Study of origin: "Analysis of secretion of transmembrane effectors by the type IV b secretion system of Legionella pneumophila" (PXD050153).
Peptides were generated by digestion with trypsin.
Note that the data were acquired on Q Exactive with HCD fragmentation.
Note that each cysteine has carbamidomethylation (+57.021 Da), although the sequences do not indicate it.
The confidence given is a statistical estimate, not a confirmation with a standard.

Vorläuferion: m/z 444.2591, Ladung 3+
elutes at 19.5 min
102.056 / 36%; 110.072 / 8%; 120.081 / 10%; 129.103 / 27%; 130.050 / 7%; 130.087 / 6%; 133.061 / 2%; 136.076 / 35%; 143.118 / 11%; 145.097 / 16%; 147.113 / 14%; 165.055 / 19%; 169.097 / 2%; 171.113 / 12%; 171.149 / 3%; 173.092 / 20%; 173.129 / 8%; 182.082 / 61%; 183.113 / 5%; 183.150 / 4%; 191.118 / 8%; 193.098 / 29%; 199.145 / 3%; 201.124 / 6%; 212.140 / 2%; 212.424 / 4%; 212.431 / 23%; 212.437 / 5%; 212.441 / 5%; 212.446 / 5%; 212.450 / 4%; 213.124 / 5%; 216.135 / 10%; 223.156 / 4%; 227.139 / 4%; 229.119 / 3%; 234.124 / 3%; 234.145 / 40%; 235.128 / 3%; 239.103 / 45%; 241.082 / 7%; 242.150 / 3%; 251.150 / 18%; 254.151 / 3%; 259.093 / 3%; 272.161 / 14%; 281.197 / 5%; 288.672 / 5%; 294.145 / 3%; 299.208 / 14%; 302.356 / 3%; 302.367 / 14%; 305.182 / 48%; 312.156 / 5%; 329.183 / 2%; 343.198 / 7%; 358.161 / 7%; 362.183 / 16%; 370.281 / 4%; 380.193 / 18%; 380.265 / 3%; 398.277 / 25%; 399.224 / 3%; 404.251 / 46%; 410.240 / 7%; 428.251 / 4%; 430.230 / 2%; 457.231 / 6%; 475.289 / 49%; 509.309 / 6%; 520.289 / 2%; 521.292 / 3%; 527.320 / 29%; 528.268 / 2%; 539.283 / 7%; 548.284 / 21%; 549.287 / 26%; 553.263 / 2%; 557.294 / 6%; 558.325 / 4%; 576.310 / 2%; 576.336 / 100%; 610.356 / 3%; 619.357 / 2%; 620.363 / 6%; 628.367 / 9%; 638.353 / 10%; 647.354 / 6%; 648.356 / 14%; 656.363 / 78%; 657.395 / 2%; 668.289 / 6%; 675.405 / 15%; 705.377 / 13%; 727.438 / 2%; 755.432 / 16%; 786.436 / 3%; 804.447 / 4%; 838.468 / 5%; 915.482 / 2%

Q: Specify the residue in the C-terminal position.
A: Lysine [K].

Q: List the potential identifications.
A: KAVVEEVTAVASK [99%]

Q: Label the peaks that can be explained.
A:
- 102.056: imm. E
- 129.103: y(1)-H2O
- 130.087: y(1)-NH3
- 143.118: internal AV-CO
- 145.097: internal TA-CO
- 147.113: y(1)
- 171.113: internal AV
- 171.149: internal VV-CO
- 173.092: internal TA
- 173.129: internal VT-CO
- 183.113: b(2)-NH3
- 199.145: internal VV
- 201.124: internal VT
- 216.135: y(2)-H2O
- 229.119: internal VE
- 234.145: y(2)
- 241.082: internal EE-H2O
- 242.150: internal AVA
- 254.151: internal VTA-H2O
- 259.093: internal EE
- 272.161: internal VTA
- 281.197: b(3)-H2O
- 288.672: y(6) 2+
- 299.208: b(3)
- 305.182: y(3)
- 329.183: internal AVAS
- 343.198: internal TAVA
- 358.161: internal VEE
- 370.281: a(4)
- 380.265: b(4)-H2O
- 398.277: b(4)
- 399.224: internal AVVE
- 404.251: y(4)
- 457.231: internal VVEE
- 475.289: y(5)
- 509.309: b(5)-H2O
- 527.320: b(5)
- 558.325: y(6)-H2O
- 576.336: y(6)
- 628.367: a(6)
- 638.353: b(6)-H2O
- 656.363: b(6)
- 657.395: y(7)-H2O
- 675.405: y(7)
- 727.438: a(7)
- 755.432: b(7)
- 786.436: y(8)-H2O
- 804.447: y(8)
- 838.468: b(8)-H2O
- 915.482: y(9)-H2O